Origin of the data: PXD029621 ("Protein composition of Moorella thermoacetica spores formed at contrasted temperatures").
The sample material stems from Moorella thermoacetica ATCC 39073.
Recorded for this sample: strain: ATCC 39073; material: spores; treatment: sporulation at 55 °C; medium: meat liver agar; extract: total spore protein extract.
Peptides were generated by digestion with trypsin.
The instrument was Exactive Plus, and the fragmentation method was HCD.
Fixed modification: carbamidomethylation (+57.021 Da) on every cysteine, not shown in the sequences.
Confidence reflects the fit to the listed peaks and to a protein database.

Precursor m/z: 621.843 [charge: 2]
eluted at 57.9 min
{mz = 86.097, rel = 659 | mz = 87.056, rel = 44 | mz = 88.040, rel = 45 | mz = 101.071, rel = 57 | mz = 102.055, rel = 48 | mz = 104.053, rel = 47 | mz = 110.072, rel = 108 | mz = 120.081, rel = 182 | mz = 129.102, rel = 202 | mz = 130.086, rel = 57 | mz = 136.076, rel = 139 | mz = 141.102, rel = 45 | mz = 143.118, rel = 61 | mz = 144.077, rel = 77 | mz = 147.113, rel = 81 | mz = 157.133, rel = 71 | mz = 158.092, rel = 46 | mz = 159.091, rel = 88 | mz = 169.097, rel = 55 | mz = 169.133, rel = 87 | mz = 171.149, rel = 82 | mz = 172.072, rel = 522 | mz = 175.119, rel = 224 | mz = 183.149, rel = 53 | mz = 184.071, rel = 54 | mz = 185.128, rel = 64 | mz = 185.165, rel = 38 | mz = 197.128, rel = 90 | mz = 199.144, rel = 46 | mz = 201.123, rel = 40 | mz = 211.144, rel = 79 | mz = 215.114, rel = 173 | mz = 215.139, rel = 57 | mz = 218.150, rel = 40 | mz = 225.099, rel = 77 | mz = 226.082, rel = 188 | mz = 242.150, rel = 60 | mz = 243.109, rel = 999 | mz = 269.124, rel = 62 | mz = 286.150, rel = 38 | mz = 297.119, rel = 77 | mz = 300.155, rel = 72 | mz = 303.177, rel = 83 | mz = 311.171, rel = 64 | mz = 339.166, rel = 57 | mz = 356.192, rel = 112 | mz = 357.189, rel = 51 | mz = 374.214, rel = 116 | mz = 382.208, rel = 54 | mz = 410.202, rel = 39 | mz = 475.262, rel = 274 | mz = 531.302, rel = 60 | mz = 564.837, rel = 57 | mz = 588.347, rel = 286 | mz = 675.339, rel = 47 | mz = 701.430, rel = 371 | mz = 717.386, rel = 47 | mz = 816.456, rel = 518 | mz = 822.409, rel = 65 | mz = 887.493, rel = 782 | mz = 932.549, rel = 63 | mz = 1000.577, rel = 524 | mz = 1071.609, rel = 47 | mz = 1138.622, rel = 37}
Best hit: NGALADLITAGAR (0.99)
Modified residues: none
Molecular formula: C52H91N17O18
Matched intensity: 74%
Backbone bonds with an ion: 10 of 12
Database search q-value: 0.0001
Observed mass: 1241.671 Da
Residues whose order the peaks leave open: N1-G2, G11-A12
Fragment matches: imm L/I 86.097 | a1 87.056 | imm D 88.040 | a2 144.077 | AL-28 internal 157.133 | y1-17 158.092 | b2 172.072 | y1 175.119 | AL internal 185.128 | IT-18 internal 197.128 | a3 215.114 | IT internal 215.139 | b3-18 225.099 | b3-17 226.082 | GAL internal 242.150 | b3 243.109 | y3-17 286.150 | LAD internal 300.155 | y3 303.177 | b4-17 339.166 | b4 356.192 | y4-17 357.189 | y4 374.214 | b5-17 410.202 | y5 475.262 | y6 588.347 | y7 701.430 | y8 816.456 | y9 887.493 | y10 1000.577 | y11 1071.609